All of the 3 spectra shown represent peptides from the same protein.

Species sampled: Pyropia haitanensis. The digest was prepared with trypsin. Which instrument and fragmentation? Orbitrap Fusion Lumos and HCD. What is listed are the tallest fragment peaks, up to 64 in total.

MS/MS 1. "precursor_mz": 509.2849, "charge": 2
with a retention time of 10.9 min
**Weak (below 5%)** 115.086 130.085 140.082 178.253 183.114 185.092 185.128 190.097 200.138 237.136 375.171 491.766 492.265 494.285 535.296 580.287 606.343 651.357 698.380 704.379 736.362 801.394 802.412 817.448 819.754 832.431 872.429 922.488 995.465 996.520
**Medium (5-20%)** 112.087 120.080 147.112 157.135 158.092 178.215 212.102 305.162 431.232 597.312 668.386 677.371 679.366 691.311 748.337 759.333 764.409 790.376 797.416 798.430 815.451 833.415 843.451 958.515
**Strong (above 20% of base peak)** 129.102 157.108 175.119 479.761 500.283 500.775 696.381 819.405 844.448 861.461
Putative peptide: RPSAAGGVFR (99%)
Fragment matches: 175.119 y1 +R, 535.296 y5, 606.343 y6 +A, 677.371 y7 +A, 764.409 y8 +S, 861.461 y9 +P, 431.232 y9(2+), 597.312 b7, 696.381 b8 +V, 843.451 b9 +F, 157.108 y1-H2O, 158.092 y1-NH3, 305.162 y2-NH3, 844.448 y9-NH3, 237.136 b2-NH3, 580.287 b7-NH3, 679.366 b8-NH3, 668.386 a8, 815.451 a9, 500.283 precursor-H2O(2+), 500.775 precursor-NH3(2+), 185.092 internal PS, 112.087 Imm-R-NH3, 120.080 Imm-F

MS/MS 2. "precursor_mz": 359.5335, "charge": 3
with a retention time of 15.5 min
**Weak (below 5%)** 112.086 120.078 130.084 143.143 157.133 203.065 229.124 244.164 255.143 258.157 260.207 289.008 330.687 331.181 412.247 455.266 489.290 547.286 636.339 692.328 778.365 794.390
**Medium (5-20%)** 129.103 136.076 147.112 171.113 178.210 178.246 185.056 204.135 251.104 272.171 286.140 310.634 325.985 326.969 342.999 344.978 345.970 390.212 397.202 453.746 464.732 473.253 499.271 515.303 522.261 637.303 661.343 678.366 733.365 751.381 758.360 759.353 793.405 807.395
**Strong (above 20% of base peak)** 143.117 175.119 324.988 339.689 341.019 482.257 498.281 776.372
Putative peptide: IGIDYSRPR (99%)
Fragment matches: 175.119 y1 +R, 272.171 y2 +P, 515.303 y4 +SR, 258.157 y4(2+), 678.366 y5 +Y, 339.689 y5(2+), 793.405 y6 +D, 397.202 y6(2+), 453.746 y7(2+) +I, 482.257 y8(2+) +G, 171.113 b2 +IG, 255.143 y2-NH3, 498.281 y4-NH3, 661.343 y5-NH3, 330.687 y5-H2O(2+), 776.372 y6-NH3, 473.253 y8-H2O(2+), 143.117 a2, 251.104 internal YS, 286.140 internal GID, 112.086 Imm-R-NH3, 136.076 Imm-Y

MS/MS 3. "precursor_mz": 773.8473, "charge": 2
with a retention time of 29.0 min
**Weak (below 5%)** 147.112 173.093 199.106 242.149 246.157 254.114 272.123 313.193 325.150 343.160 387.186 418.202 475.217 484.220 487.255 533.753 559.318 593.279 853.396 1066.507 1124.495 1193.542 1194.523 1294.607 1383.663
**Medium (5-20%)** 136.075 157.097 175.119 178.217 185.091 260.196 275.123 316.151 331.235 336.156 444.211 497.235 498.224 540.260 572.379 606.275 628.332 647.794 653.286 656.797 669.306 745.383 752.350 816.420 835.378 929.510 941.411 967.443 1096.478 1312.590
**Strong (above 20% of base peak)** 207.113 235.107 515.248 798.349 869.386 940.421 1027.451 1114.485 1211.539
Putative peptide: YATPSSAAEEYMAR (99%)
Fragment matches: 175.119 y1 +R, 246.157 y2 +A, 540.260 y4 +YM, 669.306 y5 +E, 798.349 y6 +E, 869.386 y7 +A, 940.421 y8 +A, 1027.451 y9 +S, 1114.485 y10 +S, 1211.539 y11 +P, 606.275 y11(2+), 1312.590 y12 +T, 656.797 y12(2+), 235.107 b2 +YA, 336.156 b3 +T, 1096.478 y10-H2O, 1194.523 y11-NH3, 647.794 y12-H2O(2+), 207.113 a2, 157.097 internal PS-CO, 173.093 internal AT, 185.091 internal PS, 199.106 internal TP, 254.114 internal PSS-H2O, 272.123 internal PSS, 343.160 internal PSSA, 136.075 Imm-Y
Probable co-eluting peptide: HHNTYVTNVNNVLAGENGGALK, 3+, precursor 774.73. Ions: 147.112 y1, 260.196 y2, 331.235 y3, 559.318 y6, 745.383 y8, 752.350 b6, 816.420 y9, 853.396 b7, 929.510 y10, 967.443 b8, 1066.507 b9

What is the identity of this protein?
Uncharacterized protein (I4F81_000496, A0ACC3BIZ8, Pyropia yezoensis).

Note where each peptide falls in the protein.
IGIDYSRPR (56-64), YATPSSAAEEYMAR (214-227), RPSAAGGVFR (235-244).

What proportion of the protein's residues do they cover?
33 of 320 amino acid residues (10%).